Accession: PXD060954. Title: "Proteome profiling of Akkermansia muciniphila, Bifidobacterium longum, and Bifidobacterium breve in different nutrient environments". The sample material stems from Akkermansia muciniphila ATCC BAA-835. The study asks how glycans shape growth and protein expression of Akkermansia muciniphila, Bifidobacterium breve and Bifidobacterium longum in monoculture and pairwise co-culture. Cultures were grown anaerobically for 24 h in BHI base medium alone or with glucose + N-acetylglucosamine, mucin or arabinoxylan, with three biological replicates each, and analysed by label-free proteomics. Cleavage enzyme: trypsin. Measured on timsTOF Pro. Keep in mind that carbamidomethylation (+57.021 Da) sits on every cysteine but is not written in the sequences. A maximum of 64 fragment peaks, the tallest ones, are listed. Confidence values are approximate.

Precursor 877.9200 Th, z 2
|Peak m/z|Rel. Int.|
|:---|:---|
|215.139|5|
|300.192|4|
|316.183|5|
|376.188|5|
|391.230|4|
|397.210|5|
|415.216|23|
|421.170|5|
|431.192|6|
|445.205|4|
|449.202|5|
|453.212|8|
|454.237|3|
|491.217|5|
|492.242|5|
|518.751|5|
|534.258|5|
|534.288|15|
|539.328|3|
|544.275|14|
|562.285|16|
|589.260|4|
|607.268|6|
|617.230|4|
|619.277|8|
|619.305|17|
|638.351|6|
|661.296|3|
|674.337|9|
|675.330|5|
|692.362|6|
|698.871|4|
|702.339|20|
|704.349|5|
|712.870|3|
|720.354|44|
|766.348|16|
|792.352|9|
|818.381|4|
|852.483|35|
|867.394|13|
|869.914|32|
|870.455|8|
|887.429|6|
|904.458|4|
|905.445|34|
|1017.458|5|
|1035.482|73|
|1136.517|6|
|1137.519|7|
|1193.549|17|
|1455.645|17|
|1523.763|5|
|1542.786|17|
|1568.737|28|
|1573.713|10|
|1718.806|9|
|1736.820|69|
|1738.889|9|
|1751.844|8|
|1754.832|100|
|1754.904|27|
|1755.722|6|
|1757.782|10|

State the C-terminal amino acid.
R (arginine).

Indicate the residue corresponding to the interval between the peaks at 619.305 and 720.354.
They sit 101.049 apart, and that matches threonine (T) (residue mass 101.048).

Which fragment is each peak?
1754.83 is precursor, 1035.48 is y9, 720.35 is b7, 1568.74 is y14, 415.22 is b4, 702.34 is b7-18, 619.31 is b6, 1455.65 is y13, 1193.55 is y11, 562.29 is b5, 766.35 is y6, 534.29 is a5, 544.28 is b5-18, 867.39 is y7, 619.28 is y5, 1137.52 is y10 isotope, 1136.52 is y10, 692.36 is a7, 376.19 is y3, 397.21 is b4-18, 491.22 is y4, 421.17 is DFGT internal, 1017.46 is y9-18, 300.19 is b3

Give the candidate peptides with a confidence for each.
SVLDFGTPATFQDNSR
Posterior probability: 99%

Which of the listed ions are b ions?
b3, b4, b5, b6 and b7.

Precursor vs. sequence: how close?
Calculated m/z 877.9208 implies an error of -1.0 ppm.

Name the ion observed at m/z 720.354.
m/z 720.354 is due to b7, that is, the first 7 residues (SVLDFGT), charge 1+.

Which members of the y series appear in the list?
y3, y4, y5, y6, y7, y9, y10, y11, y13 and y14.